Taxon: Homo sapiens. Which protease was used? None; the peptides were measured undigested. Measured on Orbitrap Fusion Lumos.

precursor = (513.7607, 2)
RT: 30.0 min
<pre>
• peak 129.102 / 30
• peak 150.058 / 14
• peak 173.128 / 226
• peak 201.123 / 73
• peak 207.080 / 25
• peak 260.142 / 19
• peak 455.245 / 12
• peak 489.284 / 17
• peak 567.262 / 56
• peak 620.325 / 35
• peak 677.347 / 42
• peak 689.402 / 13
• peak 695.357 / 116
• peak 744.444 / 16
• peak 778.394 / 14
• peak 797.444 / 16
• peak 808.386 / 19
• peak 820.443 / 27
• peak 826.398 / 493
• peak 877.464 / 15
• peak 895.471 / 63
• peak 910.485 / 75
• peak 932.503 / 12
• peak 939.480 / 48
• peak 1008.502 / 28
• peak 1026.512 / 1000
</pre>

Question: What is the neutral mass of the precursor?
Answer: That works out to 1025.507 Da: (m/z − 1.00728) × 2.

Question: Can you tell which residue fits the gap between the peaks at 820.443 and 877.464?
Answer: With a residue mass of 57.021, glycine (G) matches the gap of 57.021.

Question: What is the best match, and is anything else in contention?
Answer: SIMKKTMGM
Estimated probability: 99%
Other possibilities: -

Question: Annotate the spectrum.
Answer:
150.058 y_1
207.080 y_2
567.262 y_5
695.357 y_6
826.398 y_7
939.480 y_8
201.123 b_2
689.402 b_6
820.443 b_7
877.464 b_8
677.347 y_6-H2O
808.386 y_7-H2O
173.128 a_2
1026.512 precursor
260.142 int MK
489.284 int MKKT

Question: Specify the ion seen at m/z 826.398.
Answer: m/z 826.398 is due to y_7, that is, the last 7 residues (MKKTMGM), charge 1+.